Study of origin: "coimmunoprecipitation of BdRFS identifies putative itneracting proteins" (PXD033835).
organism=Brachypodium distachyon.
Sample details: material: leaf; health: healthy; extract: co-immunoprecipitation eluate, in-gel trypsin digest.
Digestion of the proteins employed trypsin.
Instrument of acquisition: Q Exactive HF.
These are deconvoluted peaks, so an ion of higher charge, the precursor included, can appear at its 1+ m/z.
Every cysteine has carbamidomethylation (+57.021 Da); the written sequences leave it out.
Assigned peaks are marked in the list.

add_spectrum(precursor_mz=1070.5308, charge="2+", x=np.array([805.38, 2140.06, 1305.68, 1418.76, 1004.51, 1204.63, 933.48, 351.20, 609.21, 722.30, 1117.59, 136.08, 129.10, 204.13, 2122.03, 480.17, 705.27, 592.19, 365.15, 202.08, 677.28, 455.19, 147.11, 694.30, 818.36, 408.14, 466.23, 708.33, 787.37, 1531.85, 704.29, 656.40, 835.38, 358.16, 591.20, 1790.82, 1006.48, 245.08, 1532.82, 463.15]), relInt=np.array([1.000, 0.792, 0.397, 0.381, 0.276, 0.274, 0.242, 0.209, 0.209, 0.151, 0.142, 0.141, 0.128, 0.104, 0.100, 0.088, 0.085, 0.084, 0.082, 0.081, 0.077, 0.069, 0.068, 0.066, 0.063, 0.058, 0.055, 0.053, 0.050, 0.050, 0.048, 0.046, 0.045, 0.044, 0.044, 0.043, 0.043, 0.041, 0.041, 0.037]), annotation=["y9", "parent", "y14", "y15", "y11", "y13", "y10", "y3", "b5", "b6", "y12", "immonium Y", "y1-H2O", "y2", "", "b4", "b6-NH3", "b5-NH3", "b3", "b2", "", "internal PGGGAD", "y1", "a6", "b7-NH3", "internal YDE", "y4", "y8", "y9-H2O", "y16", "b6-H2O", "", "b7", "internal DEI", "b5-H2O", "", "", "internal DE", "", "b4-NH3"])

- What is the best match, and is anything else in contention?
  NSYDEILTSLAKPGGGADFGK (secure)